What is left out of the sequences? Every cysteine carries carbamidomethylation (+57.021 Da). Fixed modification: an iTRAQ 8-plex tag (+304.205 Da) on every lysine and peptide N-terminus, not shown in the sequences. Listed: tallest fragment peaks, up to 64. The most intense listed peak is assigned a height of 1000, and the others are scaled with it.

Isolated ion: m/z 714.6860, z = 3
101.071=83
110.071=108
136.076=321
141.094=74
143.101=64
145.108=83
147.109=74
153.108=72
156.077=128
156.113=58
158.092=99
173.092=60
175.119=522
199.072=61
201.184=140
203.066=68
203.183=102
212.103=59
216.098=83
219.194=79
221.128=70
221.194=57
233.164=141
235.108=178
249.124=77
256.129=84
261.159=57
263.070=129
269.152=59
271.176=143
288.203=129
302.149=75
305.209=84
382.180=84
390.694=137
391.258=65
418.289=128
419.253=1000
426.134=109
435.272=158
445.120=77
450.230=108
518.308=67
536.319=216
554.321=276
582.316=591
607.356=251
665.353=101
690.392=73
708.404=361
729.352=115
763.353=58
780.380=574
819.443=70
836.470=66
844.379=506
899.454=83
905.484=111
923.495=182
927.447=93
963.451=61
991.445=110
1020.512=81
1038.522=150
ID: NYM[Oxidation]DFLDSQTATFIR
Estimated probability: 99%
Matched intensity: 77%
Precursor neutral mass: 2141.036 Da
Matched peaks: 175.119 = y1, 288.203 = y2, 435.272 = y3, 536.319 = y4, 607.356 = y5, 708.404 = y6, 836.470 = y7, 923.495 = y8, 1038.522 = y9, 419.253 = b1, 582.316 = b2, 729.352 = b3, 844.379 = b4, 991.445 = b5, 158.092 = y1-NH3, 271.176 = y2-NH3, 518.308 = y4-H2O, 690.392 = y6-H2O, 819.443 = y7-NH3, 905.484 = y8-H2O, 1020.512 = y9-H2O, 665.353 = b3-CH4SO, 780.380 = b4-CH4SO, 927.447 = b5-CH4SO, 391.258 = a1, 554.321 = a2, 963.451 = a5, 173.092 = internal TA, 203.066 = internal DS, 216.098 = internal SQ, 221.128 = internal TF-CO, 233.164 = internal FL-CO, 249.124 = internal TF, 261.159 = internal FL, 263.070 = internal M[Oxidation]D, 426.134 = internal YM[Oxidation]D, 101.071 = Imm-Q, 136.076 = Imm-Y, 305.209 = whole tag

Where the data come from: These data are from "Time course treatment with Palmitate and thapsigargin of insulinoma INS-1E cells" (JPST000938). organism=Rattus rattus. Digest: trypsin. The peptide ions were fragmented by HCD; the mass spectrometer was LTQ Orbitrap Velos.